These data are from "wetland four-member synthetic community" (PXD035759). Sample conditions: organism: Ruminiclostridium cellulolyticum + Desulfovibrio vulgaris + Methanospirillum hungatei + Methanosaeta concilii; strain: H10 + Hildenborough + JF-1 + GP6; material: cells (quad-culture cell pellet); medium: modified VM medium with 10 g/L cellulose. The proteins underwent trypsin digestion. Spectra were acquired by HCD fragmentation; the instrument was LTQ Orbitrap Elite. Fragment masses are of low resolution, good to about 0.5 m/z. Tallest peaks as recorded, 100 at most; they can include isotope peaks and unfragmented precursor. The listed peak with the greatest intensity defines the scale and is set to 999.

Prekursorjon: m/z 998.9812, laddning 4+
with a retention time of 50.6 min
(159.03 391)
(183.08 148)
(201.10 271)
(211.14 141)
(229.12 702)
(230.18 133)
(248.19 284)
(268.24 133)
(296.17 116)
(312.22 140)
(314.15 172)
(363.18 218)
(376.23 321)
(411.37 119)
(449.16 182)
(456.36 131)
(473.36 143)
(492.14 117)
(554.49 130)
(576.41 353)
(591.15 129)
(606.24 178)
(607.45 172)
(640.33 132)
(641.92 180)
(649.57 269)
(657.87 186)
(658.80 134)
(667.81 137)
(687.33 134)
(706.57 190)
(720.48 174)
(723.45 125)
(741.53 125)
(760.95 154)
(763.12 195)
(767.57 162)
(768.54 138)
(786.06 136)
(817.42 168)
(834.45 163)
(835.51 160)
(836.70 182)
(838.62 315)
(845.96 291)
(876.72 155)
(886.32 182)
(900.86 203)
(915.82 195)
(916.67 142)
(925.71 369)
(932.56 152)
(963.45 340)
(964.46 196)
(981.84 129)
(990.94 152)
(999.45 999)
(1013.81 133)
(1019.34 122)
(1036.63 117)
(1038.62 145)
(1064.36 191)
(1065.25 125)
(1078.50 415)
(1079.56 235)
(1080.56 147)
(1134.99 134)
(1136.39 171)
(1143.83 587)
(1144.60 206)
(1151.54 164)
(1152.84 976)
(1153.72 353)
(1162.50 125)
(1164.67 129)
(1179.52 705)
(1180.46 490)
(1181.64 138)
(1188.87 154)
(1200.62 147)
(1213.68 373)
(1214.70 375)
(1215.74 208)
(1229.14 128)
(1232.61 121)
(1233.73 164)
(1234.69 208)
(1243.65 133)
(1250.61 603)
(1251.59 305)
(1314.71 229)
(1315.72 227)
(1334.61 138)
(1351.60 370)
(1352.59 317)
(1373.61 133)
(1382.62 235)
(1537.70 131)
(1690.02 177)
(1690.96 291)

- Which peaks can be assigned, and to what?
    159.03 imm W
  201.10 a2
  211.14 b2-18
  229.12 b2
  248.19 y2
  363.18 y3
  376.23 b3
  473.36 b4
  492.14 y4
  606.24 y5
  706.57 b13^2
  720.48 y6
  817.42 y7-17
  834.45 y7
  963.45 y8
  964.46 y8 M+1
  1019.34 y18^2
  1038.62 y19-18^2
  1078.50 y9
  1079.56 y9 M+1
  1152.84 y21^2
  1162.50 y10-17
  1179.52 y10
  1180.46 y10 M+1
  1213.68 b11
  1250.61 y11
  1251.59 y11 M+1
  1334.61 y12-17
  1351.60 y12
  1352.59 y12 M+1
  1537.70 y13
  1690.02 b15

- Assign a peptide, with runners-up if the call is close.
  DIFPVTIKNNAPTDYPIGSTPITWTATDENNNEDTK [99%]